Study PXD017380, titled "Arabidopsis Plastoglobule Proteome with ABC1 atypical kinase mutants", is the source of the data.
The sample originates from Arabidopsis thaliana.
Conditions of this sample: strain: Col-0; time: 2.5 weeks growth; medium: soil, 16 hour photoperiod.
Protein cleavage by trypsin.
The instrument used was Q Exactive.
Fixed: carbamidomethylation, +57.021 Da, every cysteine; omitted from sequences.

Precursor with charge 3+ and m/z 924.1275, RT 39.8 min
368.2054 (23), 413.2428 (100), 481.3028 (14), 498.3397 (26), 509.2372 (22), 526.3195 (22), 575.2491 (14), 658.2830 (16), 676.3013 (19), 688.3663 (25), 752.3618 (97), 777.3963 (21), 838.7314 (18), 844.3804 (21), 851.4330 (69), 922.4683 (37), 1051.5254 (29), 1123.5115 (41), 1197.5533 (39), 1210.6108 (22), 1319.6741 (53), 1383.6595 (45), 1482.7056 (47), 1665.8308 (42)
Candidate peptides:
1) GLELIPSENFTSVSVM[+15.9949]QAVGSVM[+15.9949]TNK (0.90)
Chemical formula: C118H196N30O42S2
Calculated monoisotopic mass: 2769.3565 Da
Precursor error: +1.5 ppm
Neutral mass: 2769.361 Da
Stretches of unproven order: G1-L4, P6-S12, S14-V15, M16-Q17, G20-V22, M23-K26
Ions assigned: y4 509.24 | y7 752.36 | y8 851.43 | y9 922.47 | y11 1197.55 | y13 1383.66 | y14 1482.71 | b4 413.24 | b5 526.32 | y7-CH4SO 688.37 | internal PSENF 575.25